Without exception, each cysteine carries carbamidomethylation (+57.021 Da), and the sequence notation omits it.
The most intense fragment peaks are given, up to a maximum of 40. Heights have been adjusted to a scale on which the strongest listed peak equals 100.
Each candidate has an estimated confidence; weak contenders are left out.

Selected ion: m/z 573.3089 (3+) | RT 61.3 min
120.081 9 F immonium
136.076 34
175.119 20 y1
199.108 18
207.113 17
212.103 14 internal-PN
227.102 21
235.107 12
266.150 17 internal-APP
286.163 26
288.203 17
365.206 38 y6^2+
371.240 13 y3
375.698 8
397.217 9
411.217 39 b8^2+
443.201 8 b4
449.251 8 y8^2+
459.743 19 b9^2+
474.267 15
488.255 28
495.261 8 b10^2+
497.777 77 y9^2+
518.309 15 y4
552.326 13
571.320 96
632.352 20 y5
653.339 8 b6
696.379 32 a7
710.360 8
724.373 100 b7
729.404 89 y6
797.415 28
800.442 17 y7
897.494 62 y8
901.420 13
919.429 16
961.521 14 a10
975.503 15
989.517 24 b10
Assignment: GDNRPLAPPAPNFPVR
Certainty: almost certain, 99%
Also possible: nothing close
Chemical formula: C77H120N24O21 | Calculated mass: 1716.9060 Da | Precursor error: -0.6 ppm | Protein match: ABC transporter permease (F7D13_12925, A0ABX6EKK2) | Stretches of unproven order: G1-R4, P5-L6, P14-V15

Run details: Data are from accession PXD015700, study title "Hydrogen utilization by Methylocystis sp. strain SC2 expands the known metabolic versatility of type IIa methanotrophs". The biological material was derived from Methylocystis hydrogenophila. Experimental condition: strain: SC2; material: cells. Proteolysis was carried out with trypsin. Instrument | Q Exactive.